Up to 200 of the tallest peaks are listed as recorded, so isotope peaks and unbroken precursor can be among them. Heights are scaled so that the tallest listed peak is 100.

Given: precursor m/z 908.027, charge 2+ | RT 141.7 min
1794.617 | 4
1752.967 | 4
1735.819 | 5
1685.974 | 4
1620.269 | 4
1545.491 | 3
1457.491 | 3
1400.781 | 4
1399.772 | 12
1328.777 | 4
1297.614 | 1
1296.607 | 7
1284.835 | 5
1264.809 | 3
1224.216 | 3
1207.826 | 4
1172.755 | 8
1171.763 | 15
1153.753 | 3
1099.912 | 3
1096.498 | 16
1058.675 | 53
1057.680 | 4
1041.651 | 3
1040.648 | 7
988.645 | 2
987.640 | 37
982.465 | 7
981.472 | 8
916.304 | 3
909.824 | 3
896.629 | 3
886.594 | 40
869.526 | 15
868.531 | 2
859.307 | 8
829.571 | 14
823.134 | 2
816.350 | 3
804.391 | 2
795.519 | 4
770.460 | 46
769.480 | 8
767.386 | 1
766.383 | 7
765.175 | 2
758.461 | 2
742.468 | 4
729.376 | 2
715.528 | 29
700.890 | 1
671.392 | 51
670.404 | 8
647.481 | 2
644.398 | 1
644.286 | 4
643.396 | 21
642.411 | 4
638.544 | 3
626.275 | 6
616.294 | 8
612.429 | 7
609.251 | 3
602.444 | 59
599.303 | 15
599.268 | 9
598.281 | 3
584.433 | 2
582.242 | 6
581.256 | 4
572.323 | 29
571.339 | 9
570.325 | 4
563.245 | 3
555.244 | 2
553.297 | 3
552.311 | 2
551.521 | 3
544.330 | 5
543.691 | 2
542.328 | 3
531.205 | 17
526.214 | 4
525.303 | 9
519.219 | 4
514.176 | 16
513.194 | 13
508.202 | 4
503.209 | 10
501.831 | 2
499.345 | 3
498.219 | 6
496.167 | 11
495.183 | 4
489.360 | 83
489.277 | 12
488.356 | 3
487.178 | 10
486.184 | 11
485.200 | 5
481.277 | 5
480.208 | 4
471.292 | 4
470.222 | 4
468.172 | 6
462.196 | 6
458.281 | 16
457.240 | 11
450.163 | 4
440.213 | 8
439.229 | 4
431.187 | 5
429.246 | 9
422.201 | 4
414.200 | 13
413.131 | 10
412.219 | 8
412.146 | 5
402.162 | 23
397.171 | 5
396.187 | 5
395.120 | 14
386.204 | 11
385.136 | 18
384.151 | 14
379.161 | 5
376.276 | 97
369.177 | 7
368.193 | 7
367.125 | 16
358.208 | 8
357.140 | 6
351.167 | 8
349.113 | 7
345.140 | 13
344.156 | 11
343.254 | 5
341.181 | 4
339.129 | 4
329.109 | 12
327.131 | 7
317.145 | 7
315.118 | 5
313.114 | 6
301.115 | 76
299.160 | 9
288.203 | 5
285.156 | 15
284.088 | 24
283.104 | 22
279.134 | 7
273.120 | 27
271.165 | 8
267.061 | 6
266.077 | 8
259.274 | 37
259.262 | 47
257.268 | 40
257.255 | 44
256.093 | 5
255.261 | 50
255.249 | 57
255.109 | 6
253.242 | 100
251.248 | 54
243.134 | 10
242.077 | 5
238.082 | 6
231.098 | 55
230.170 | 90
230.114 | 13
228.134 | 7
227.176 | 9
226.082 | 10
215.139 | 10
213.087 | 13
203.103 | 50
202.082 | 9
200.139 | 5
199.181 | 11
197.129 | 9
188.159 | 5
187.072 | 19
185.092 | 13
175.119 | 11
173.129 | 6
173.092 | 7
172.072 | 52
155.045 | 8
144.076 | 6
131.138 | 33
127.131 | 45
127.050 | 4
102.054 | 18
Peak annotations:
102.054 Imm-E
127.131 tag reporter
131.138 tag reporter
203.103 a2+
213.087 b2-H2O+
230.114 ATG internal
230.170 cleaved tag
231.098 b2+
255.109 TGN-H2O internal
273.120 TGN internal
283.104 ENG-H2O internal
285.156 GNL internal
301.115 ENG internal
317.145 a3+
327.131 b3-H2O+
344.156 ATGN internal
345.140 b3+
376.276 y1+
384.151 b4-H2O+
385.136 b4-NH3+
386.204 TGNL internal
402.162 b4+
414.200 NGEL internal
489.360 y2+
503.209 a5+
513.194 b5-H2O+
514.176 b5-NH3+
531.205 b5+
584.433 y3-H2O+
602.444 y3+
616.294 a6+
626.275 b6-H2O+
644.286 b6+
715.528 y4+
829.571 y5+
886.594 y6+
987.640 y7+
988.645 y7+ 13C
1058.675 y8+
1153.753 y9-H2O+
1171.763 y9+
1284.835 y10+
Candidate sequences: {"TENGELIATGNLLLK[TMT6plex]": 0.99}
PTMs: a TMT 6/10/11-plex tag on K15; Matched intensity: 42%; Bond coverage: 13 of 14; Order taken from the database: T1-E2

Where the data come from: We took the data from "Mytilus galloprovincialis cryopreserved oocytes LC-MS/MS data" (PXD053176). The biological material was derived from Mytilus galloprovincialis. The sample: material: oocytes; multiplexed conditions: seawater control, DMSO 1.5 M, ethylene glycol 1.5 M, each cryoprotectant with flash freezing or monitored slow freezing; fraction: 4. Proteins were digested with trypsin. The instrument in this experiment was LTQ Orbitrap Elite.